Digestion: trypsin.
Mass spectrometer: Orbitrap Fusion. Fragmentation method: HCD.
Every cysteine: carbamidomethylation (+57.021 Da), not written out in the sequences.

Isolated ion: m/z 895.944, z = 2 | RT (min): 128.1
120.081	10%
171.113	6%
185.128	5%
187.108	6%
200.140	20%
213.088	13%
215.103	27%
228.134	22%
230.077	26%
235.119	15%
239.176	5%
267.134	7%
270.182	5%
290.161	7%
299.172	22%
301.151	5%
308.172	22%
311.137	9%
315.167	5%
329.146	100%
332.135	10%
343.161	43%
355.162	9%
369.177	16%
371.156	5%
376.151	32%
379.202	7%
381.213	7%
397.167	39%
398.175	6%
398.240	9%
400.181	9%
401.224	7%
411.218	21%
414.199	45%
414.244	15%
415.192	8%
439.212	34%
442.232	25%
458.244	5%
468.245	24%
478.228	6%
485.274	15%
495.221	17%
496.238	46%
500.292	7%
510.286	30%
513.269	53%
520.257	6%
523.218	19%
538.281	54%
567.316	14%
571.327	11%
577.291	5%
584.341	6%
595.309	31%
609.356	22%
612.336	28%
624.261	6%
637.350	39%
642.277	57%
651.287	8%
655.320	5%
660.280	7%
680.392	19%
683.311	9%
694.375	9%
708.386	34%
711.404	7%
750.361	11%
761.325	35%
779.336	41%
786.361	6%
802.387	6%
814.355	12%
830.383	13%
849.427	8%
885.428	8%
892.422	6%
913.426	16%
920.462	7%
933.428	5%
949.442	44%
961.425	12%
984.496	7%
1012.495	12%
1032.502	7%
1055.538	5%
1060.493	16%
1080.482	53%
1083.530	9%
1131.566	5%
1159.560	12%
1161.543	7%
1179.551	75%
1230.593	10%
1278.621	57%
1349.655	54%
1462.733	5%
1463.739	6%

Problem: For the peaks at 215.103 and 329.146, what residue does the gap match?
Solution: A residue mass of 114.043, that of asparagine (N), matches the observed gap of 114.043.

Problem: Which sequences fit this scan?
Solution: VDNLAVVMGLHPDYFT - 99%

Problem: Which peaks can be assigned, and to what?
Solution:
120.081	F immonium
171.113	internal AV
185.128	internal LA
187.108	a(2)
200.140	internal NL-CO
213.088	internal PD
215.103	b(2)
228.134	internal NL
230.077	internal DN
235.119	internal HP
267.134	y(2)
270.182	internal AVV
299.172	internal NLA
301.151	a(3)
308.172	internal GLH
311.137	b(3)-H2O
329.146	b(3)
343.161	internal DNL
376.151	internal PDY
398.240	internal NLAV
401.224	internal AVVM
414.199	internal DNLA
439.212	internal MGLH
442.232	b(4)
485.274	a(5)
496.238	b(5)-NH3
513.269	b(5)
523.218	internal PDYF
584.341	a(6)
595.309	b(6)-NH3
612.336	b(6)
624.261	y(5)-H2O
642.277	y(5)
694.375	b(7)-NH3
711.404	b(7)
761.325	y(6)-H2O
779.336	y(6)
892.422	y(7)
949.442	y(8)
1080.482	y(9)
1161.543	y(10)-H2O
1179.551	y(10)
1278.621	y(11)
1349.655	y(12)
1462.733	y(13)
1463.739	y(13) iso1